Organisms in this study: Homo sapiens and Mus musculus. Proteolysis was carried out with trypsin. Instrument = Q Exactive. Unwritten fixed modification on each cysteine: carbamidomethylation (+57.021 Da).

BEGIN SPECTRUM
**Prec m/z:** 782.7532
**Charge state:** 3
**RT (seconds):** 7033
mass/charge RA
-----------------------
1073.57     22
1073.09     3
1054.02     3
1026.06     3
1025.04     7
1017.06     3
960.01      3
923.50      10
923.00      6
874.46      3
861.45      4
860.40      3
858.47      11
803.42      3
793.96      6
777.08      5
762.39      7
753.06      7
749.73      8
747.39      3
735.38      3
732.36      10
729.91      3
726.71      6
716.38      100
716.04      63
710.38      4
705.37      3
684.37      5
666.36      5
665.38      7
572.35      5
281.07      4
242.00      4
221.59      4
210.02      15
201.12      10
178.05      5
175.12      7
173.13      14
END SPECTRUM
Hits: {"VTPGFEEKEGELLVRGPSVFR": "90%"}
Modifications: none; Chemical formula: C106H168N28O32; Calculated mass: 2345.2379 Da; Matched intensity: 71%; Bonds covered: 10 of 20; Neutral mass: 2345.238 Da; Order not shown by the fragments: G4-F5, G10-E11, L12-F20
Peak assignments: 173.13: a2 | 175.12: y1 | 201.12: b2 | 572.35: y10^2 | 665.38: y12^2 | 716.04: y19^3 | 716.38: y19^3 M+1 | 729.91: y13^2 | 749.73: y20^3 | 777.08: p-17^3 | 793.96: y14^2 | 858.47: y15^2 | 923.00: y16^2 | 923.50: y16^2 M+1 | 1025.04: y18^2 | 1073.57: y19^2